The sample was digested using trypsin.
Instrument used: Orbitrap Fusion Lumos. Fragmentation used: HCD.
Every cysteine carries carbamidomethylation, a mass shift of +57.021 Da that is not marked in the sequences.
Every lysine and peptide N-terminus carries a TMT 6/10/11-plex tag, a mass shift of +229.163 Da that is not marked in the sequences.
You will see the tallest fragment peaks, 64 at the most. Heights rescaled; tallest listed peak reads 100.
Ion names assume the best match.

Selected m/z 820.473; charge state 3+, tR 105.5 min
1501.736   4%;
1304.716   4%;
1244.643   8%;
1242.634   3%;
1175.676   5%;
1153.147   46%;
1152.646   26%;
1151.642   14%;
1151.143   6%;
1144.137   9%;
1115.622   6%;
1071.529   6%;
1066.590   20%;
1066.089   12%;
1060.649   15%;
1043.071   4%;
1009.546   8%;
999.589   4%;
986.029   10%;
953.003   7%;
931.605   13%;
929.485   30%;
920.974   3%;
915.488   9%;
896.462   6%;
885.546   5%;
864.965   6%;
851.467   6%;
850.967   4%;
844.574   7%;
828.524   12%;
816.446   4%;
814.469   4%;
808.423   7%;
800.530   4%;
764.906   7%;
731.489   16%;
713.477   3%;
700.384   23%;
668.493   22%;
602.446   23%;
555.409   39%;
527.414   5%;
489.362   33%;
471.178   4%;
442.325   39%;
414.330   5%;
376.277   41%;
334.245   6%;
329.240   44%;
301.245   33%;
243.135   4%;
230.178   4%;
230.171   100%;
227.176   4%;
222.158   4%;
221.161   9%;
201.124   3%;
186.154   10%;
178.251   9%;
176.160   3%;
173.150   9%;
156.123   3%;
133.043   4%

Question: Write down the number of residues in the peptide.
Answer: 17 residues long.

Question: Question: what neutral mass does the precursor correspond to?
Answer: The neutral mass is 2458.397 Da, from (m/z − 1.00728) × 3.

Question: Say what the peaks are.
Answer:
| m/z | ion |
|---|---|
| 376.277 | y1 +K |
| 489.362 | y2 +L |
| 602.446 | y3 +I |
| 731.489 | y4 +E |
| 844.574 | y5 +L |
| 931.605 | y6 +S |
| 1060.649 | y7 +E |
| 1175.676 | y8 +D |
| 1304.716 | y9 +E |
| 816.446 | y12^2+ +GNR |
| 896.462 | y13^2+ +C |
| 953.003 | y14^2+ +L |
| 1009.546 | y15^2+ +L |
| 1066.089 | y16^2+ +L |
| 329.240 | b1 +V |
| 442.325 | b2 +L |
| 555.409 | b3 +L |
| 668.493 | b4 +L |
| 828.524 | b5 +C |
| 885.546 | b6 +G |
| 999.589 | b7 +N |
| 700.384 | b10^2+ +RED |
| 764.906 | b11^2+ +E |
| 808.423 | b12^2+ +S |
| 864.965 | b13^2+ +L |
| 929.485 | b14^2+ +E |
| 986.029 | b15^2+ +I |
| 713.477 | y4-H2O |
| 920.974 | b14-NH3^2+ |
| 301.245 | a1 |
| 414.330 | a2 |
| 527.414 | a3 |
| 800.530 | a5 |
| 814.469 | p-H2O^3+ |
| 201.124 | int. SL |
| 227.176 | int. LL |
| 243.135 | int. LE |
| 133.043 | imm(C(cam)) |
| 230.171 | whole tag |
| 1066.590 | y16^2+ M+1 |

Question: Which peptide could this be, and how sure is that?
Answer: VLLLCGNREDESLEILK (very high)

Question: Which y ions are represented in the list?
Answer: y1, y2, y3, y4, y5, y6, y7, y8, y9, y12, y13, y14, y15 and y16.

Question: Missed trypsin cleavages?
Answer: Cleavage was missed after R8, for a total of 1.